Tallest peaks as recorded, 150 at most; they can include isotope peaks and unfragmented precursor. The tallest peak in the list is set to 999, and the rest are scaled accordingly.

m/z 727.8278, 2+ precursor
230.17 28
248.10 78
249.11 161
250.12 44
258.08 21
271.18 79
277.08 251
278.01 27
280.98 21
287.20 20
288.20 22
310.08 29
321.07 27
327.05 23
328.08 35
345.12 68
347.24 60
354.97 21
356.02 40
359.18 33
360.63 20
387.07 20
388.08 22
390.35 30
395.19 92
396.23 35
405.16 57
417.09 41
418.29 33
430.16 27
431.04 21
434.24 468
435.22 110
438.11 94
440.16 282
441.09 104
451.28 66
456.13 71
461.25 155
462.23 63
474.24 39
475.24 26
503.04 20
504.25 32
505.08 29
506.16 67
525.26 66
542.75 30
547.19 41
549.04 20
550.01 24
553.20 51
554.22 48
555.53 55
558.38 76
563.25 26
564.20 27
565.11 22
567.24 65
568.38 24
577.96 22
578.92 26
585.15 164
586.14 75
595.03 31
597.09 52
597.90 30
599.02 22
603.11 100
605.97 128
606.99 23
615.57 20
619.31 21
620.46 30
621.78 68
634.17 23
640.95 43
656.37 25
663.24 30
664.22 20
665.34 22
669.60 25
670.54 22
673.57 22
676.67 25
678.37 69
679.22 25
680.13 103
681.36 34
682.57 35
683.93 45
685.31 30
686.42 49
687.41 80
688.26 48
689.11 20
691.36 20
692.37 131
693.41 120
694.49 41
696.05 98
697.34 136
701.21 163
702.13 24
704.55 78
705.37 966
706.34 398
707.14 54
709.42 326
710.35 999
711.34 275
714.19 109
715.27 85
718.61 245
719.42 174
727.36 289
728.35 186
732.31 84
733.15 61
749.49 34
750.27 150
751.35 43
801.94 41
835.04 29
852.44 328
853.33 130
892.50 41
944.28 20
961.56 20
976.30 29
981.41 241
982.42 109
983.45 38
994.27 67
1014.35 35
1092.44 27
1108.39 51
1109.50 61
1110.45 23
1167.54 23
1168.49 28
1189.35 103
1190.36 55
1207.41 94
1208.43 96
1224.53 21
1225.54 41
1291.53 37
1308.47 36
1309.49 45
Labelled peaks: y2 = 248.10; y3 = 347.24; y4 = 461.25; y6 = 705.37; y7 = 852.44; y8 = 981.41; y9 = 1109.50; y10 2+ = 605.97; b4 = 474.24; b5 = 603.11; b6 = 750.27; b8 = 994.27; b9 = 1108.39; b10 = 1207.41; y2-H2O = 230.17; y6-H2O = 687.41; y9-NH3 = 1092.44; b3-H2O = 328.08; b4-H2O = 456.13; b5-H2O = 585.15; b6-H2O = 732.31; b11-NH3 = 1291.53; parent-H2O 2+ = 718.61; y4 isotope = 462.23; y6 isotope = 706.34; b6 isotope = 751.35; y7 isotope = 853.33; y8 isotope = 982.42; y9 isotope = 1110.45
Matches:
1. EDTQEM[Oxidation]PFNVTK | very strong
Chemical formula: C61H95N15O24S; Precursor error: +1.1 ppm; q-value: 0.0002; From protein: NK13 (Serpinb6b, O08804); Location: 182-193; Measured neutral mass: 1453.641 Da; Order not fixed by the main ion series: E1-D2, P7-F8, T11-K12

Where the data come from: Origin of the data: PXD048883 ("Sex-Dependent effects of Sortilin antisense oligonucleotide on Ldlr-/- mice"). The specimen is from Mus musculus. Conditions of this sample: material: aortic arch; genotype: Ldlr knockout; medium: high-fat diet; time: 15 weeks of treatment; treatment: control antisense oligonucleotide (ASO-CT). The digesting enzyme was trypsin. Peptides were fragmented with CID and the spectra were recorded on Orbitrap Fusion Lumos. The fragment scans are low resolution (about ±0.5 m/z).